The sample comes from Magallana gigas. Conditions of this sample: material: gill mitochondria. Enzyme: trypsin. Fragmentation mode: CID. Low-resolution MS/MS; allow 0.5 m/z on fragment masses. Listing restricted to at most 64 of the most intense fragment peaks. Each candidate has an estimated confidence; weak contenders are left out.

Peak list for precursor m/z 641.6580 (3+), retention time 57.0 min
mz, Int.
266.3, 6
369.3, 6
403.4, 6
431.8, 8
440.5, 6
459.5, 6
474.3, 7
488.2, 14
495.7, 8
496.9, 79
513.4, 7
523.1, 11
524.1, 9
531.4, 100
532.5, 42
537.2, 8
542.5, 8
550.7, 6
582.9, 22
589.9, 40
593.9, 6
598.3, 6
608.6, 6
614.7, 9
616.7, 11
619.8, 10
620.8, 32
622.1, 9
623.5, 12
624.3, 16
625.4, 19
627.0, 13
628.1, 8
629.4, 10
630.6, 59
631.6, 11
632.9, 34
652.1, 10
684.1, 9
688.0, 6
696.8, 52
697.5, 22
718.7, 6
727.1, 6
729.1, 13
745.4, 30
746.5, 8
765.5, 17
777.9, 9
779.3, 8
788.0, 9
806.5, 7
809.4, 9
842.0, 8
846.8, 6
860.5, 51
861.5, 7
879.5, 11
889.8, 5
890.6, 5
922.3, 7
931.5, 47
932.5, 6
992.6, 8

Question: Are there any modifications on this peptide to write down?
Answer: No modification to report.

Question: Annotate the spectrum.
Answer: {"531.4": "y5", "266.3": "y5++", "860.5": "y8 +DVD", "931.5": "y9 +A", "523.1": "y10++ +I", "765.5": "b7", "879.5": "b8 +N", "992.6": "b9 +I", "496.9": "b9++", "589.9": "b11++ +AD", "696.8": "b13++ +VD", "629.4": "y6-NH3", "630.6": "b12-H2O++", "688.0": "b13-H2O++", "624.3": "a6", "745.4": "y7 or b14++", "932.5": "y9 iso1"}

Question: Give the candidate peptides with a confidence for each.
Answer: DHASIQINIADVDPTTGR (prob. 99%)

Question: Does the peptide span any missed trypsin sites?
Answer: Missed sites: 0.

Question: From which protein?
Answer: Small ribosomal subunit protein eS21 (A0A8W8JIR9), residues 28 to 45 (other genes whose proteins hold it: 5).

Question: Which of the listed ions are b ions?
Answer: b7, b8, b9, b11 and b13.

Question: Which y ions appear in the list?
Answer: y5, y8, y9 and y10.